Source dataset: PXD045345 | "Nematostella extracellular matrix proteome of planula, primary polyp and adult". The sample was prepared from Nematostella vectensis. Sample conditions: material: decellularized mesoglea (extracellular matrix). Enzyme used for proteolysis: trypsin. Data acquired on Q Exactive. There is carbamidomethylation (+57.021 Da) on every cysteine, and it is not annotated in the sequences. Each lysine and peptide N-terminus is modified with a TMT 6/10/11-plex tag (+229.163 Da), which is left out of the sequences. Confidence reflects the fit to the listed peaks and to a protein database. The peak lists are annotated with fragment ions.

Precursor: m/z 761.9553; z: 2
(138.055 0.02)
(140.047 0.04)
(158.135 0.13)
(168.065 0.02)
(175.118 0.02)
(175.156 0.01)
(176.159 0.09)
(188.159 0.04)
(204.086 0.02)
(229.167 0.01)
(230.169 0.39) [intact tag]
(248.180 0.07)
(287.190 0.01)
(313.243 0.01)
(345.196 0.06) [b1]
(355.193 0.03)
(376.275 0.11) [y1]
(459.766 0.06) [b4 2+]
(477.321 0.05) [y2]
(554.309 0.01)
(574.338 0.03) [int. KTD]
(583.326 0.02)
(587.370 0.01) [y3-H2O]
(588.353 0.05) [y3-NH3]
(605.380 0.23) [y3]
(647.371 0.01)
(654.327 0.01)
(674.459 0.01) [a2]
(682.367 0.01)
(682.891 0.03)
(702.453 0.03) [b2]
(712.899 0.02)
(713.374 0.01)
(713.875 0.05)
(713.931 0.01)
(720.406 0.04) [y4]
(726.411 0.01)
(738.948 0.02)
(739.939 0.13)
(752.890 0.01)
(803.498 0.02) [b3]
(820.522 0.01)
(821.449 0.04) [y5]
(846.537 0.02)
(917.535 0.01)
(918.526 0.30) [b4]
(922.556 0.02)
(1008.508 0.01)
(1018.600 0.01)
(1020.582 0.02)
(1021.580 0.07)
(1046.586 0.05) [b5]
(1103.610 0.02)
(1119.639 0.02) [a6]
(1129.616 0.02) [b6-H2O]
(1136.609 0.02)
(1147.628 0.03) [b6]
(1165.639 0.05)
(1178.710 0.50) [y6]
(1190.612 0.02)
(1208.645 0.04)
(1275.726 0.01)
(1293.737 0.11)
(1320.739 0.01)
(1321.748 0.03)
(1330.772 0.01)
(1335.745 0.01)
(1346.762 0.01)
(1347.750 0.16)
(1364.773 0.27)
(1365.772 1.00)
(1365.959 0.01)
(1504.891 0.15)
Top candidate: DKTDQTK, confident
PTMs: only the fixed ones
Chemical formula: C57[13C]12H118N13[15N]3O21
Calculated mass: 1521.8971 Da
Backbone bonds with an ion: 6 of 6
Protein: glutamyl aminopeptidase (NEMVEDRAFT_v1g207110, A7S5H5)
Observed mass: 1521.896 Da